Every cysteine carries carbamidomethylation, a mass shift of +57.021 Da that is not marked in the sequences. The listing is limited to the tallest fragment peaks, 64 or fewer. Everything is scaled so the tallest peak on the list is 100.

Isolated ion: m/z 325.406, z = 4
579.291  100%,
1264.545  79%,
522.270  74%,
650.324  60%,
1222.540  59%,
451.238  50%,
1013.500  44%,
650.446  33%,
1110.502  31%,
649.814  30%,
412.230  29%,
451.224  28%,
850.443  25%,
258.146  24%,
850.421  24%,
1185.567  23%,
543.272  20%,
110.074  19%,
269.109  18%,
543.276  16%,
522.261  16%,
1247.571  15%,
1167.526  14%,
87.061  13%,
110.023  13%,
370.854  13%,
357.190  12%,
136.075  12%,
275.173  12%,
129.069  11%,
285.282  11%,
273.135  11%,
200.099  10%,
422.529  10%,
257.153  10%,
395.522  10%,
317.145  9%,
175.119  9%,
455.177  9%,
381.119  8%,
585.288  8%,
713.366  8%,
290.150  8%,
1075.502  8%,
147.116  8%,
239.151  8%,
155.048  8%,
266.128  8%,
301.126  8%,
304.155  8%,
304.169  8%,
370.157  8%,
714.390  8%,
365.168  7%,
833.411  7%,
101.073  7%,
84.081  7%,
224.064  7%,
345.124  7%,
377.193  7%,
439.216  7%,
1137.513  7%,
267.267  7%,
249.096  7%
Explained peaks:
275.17 → y2 +QK
412.23 → y3 +H
543.27 → y4 +M
713.37 → y6 +GI
357.19 → y6^2
850.44 → y7 +H
1013.50 → y8 +Y
395.52 → y10^3 +GN
258.15 → y2-NH3
833.41 → y7-NH3
1110.50 → y9-NH3
1167.53 → y10-NH3
155.05 → b2-NH3
370.16 → b7-NH3^2
84.08 → imm(K-NH3)
110.07 → imm(H)
136.08 → imm(Y)
Candidates, best first:
1. NGNYHGIMHQK (prob. 99%)
Calculated mass: 1297.5986 Da
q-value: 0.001
Protein's organism: Helicobacter pylori
Observed mass: 1297.595 Da

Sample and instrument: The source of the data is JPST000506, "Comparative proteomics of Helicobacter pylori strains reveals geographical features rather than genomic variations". Conditions of this sample: organism: Helicobacter pylori. Protease used: trypsin.